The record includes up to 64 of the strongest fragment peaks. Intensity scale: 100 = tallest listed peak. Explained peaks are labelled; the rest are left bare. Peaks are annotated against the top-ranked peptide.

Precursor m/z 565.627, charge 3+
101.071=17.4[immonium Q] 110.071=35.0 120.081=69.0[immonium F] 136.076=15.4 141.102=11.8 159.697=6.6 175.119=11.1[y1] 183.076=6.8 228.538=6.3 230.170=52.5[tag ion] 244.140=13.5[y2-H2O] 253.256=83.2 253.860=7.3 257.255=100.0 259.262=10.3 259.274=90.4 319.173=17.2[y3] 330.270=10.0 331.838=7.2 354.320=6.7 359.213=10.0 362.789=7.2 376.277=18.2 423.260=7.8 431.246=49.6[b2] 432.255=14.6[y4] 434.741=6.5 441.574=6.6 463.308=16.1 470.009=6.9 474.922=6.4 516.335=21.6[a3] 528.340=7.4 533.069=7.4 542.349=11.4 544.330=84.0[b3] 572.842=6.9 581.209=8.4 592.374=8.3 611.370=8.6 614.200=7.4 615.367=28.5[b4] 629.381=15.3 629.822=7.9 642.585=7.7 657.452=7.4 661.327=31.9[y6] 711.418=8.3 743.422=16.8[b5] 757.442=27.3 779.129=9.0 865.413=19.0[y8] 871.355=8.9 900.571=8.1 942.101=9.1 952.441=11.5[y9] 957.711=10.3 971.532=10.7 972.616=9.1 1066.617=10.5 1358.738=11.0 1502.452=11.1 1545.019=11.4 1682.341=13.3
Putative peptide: [TMT6plex]-SNLAQSGFNDLGSR (prob. 0.99)
Bond coverage: 9 of 13 | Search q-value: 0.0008 | Precursor neutral mass: 1693.859 Da | Order taken from the database: S1-N2, G7-F8, N9-D10, G12-S13

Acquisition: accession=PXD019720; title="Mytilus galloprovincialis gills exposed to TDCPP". Species sampled: Mytilus galloprovincialis. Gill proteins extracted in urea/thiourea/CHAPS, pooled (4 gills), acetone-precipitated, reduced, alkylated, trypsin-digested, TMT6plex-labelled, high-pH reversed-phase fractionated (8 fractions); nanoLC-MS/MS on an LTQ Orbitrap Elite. Sample details: run type: fraction series; material: gills; mixed conditions: control, solvent control (acetone) and TDCPP 10 µg/L at 7 and 28 days; extract: high pH reversed-phase peptide fraction; fraction: fraction 5. Enzymatic digestion was performed using trypsin. Mass spectrometer used: LTQ Orbitrap Elite.